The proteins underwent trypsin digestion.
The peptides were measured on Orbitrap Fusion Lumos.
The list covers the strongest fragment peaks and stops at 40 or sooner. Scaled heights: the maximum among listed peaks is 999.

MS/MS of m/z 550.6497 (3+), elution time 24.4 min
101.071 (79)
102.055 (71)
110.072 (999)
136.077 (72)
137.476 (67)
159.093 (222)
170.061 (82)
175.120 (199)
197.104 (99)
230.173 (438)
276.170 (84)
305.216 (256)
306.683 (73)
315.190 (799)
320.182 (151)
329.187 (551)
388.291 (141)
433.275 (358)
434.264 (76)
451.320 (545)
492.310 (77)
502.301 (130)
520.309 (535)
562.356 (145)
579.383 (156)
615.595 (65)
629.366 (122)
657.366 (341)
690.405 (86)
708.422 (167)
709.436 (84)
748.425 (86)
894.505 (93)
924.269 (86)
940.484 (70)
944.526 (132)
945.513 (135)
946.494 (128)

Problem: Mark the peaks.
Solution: 101.071 immonium Q, 102.055 immonium E, 110.072 immonium H, 159.093 immonium W, 305.216 intact tag, 320.182 b3-H2O++, 329.187 b3++, 433.275 b1, 451.320 y1, 492.310 a2, 502.301 b2-H2O, 520.309 b2, 562.356 y2-NH3, 579.383 y2, 629.366 a3, 657.366 b3, 690.405 y3-H2O, 708.422 y3, 894.505 y4

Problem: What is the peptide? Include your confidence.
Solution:
1. [TMTpro]-QSHVWEQK[TMTpro] - 99%

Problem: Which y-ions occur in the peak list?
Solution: y1, y2, y3 and y4.

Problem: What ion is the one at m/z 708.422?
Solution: The annotation at m/z 708.422 is y3, which stands for the last 3 residues (EQK), charge 1+.

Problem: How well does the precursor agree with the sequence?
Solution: That is an error of +5.5 ppm, since the calculated m/z is 550.6467.

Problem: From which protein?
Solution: Protein phosphatase Slingshot homolog 3 (Ssh3, Q8K330), residues 469 to 476.